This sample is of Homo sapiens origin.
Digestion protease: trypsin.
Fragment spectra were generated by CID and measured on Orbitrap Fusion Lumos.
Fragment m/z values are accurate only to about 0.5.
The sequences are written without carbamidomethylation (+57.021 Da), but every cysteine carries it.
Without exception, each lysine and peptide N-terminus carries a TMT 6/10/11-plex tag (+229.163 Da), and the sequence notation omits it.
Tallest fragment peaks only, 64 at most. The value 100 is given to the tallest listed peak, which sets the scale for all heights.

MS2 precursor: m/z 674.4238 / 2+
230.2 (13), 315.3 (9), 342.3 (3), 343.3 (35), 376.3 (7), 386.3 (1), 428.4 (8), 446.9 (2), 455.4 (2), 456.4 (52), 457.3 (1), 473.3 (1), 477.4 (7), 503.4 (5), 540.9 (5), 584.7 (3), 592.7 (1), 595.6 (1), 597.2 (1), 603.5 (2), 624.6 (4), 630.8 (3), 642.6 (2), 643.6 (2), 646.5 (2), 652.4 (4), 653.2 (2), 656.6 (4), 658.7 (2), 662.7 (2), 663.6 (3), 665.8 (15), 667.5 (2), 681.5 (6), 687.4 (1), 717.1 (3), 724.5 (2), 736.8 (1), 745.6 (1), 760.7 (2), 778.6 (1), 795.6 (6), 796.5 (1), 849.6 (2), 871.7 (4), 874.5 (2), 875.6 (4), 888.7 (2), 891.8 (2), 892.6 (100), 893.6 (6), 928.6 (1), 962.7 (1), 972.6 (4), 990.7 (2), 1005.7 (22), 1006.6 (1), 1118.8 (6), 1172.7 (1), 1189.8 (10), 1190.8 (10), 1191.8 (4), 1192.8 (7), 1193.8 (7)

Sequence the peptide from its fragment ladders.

The neutral mass is 1346.833 Da for the 2+ precursor at m/z 674.4238.

The y series is read from the C-terminus and starts from water plus a proton (19.018):
y1 376.3: +357.3 = K(+229.16)
y2 477.4: +101.1 = T
y3 624.6: +147.2 = F
y4 681.5: +56.9 = G
y5 795.6: +114.1 = N
y6 892.6: +97.0 = P
y7 1005.7: +113.1 = L/I
From the final y ion to the whole peptide (MH+): 342.1 = L/I with the terminal +229.16

b ladder as read from the N-terminus, with a proton (1.007) as the base:
b1 343.3: +342.3 = L/I with the terminal +229.16
b2 456.4: +113.1 = L/I
b4 667.5: +211.1 = a gap consistent with N + P
b5 724.5: +57.0 = G
b6 871.7: +147.2 = F
b7 972.6: +100.9 = T
From the last b ion to the whole peptide (MH+, less water): 357.2 = K(+229.16)

Assigned peptide LLPNGFTK, theoretical mass 1346.833 Da. Caveat: nothing in these steps tells L from I.

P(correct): 99%
Ion assignments:
315.3: a1
343.3: b1
376.3: y1
428.4: a2
446.9: y6 2+
456.4: b2
457.3: b2 iso1
477.4: y2
503.4: y7 2+
624.6: y3
663.6: y4-H2O
665.8: precursor-H2O 2+
667.5: b4
681.5: y4
724.5: b5
795.6: y5
796.5: y5 iso1
871.7: b6
874.5: y6-H2O
875.6: y6-NH3
892.6: y6
893.6: y6 iso1
972.6: b7
1005.7: y7
1006.6: y7 iso1